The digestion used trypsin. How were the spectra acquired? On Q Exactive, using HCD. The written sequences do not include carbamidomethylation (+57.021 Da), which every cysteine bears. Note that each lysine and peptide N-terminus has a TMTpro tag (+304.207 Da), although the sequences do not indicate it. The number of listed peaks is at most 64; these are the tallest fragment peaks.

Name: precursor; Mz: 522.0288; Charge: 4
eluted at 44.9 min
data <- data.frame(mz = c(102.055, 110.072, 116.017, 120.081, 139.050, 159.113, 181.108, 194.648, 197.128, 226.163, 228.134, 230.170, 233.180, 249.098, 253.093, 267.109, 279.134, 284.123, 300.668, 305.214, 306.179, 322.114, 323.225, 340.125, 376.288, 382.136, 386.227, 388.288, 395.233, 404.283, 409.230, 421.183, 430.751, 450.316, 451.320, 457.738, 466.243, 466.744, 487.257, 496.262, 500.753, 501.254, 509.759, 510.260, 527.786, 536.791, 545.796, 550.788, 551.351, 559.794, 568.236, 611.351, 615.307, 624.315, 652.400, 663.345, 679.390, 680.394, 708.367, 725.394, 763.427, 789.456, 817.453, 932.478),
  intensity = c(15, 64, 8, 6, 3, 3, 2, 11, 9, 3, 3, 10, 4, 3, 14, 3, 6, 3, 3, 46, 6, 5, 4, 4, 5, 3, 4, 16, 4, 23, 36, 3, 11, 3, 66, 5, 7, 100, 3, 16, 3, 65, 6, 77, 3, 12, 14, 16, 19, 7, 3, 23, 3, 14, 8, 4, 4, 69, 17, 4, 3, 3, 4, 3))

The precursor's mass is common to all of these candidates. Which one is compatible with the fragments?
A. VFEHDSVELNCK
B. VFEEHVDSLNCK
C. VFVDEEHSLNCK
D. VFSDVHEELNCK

The answer is A. In terms of matched b and y ions, the counts are 15 for A, 9 for B, 8 for C and 9 for D.

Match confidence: confident
Labelled peaks: E immonium = 102.055 | H immonium = 110.072 | F immonium = 120.081 | y1(2+) = 226.163 | internal LN = 228.134 | internal EH-18 = 249.098 | internal HD = 253.093 | internal EH = 267.109 | whole tag = 305.214 | y2(2+) = 306.179 | internal HDS-18 = 322.114 | internal HDS = 340.125 | a1 = 376.288 | internal EHD = 382.136 | b1 = 404.283 | b4(2+) = 409.230 | y1 = 451.320 | b5-18(2+) = 457.738 | b5(2+) = 466.744 | b6-18(2+) = 501.254 | b6(2+) = 510.260 | b7-18(2+) = 550.788 | b2 = 551.351 | b7(2+) = 559.794 | y2 = 611.351 | b8-18(2+) = 615.307 | b8(2+) = 624.315 | a3 = 652.400 | b3 = 680.394 | y3-17 = 708.367 | y3 = 725.394 | a4 = 789.456 | b4 = 817.453 | b5 = 932.478